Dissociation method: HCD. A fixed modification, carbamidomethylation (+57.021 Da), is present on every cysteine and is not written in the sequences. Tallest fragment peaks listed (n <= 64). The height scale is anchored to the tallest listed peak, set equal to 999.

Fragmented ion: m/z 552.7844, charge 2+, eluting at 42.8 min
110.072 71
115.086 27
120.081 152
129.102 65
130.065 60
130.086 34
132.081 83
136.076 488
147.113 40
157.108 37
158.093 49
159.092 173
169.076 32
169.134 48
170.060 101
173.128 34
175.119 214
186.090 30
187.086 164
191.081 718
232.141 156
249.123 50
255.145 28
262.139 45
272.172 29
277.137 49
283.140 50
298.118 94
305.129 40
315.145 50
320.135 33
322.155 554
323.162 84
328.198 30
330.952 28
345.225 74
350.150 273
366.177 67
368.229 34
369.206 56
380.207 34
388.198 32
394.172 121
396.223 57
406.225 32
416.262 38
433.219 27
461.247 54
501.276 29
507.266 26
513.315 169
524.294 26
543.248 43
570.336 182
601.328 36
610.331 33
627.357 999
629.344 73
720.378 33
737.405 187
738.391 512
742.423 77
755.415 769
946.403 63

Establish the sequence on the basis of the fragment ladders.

In neutral form, the 2+ precursor at m/z 552.7844 has a mass of 1103.554 Da.

From a start of water plus a proton (19.018), the y ions read from the C-terminal end:
y1 175.119: +156.101 = R
y2 232.141: +57.022 = G
y3 345.225: +113.084 = L/I
y4 416.262: +71.037 = A
y5 513.315: +97.053 = P
y6 570.336: +57.021 = G
y7 627.357: +57.021 = G
y8 755.415: +128.058 = Q
Step from the last y ion to MH+: 349.15 = tentatively W + Y, order unknown

Combined: [349.15]QGGPALGR. These steps give only the mass of each gap. L stands for leucine or isoleucine, which have the same mass.

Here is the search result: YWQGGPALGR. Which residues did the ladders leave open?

349.15 = YW (calculated 349.143)
Total: 1103.551 Da calculated, 1103.554 Da from the precursor.

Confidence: 0.99
Annotation: y7 (627.36), y8 (755.42), a2 (322.16), y8-NH3 (738.39), immonium Y (136.08), b2 (350.15), y1 (175.12), y6 (570.34), immonium W (159.09), y5 (513.32), y2 (232.14), y3 (345.23), internal WQ (315.15), internal GGPA (283.14), y1-NH3 (158.09), y4 (416.26), y1-H2O (157.11), y7-NH3 (610.33), y3-NH3 (328.20)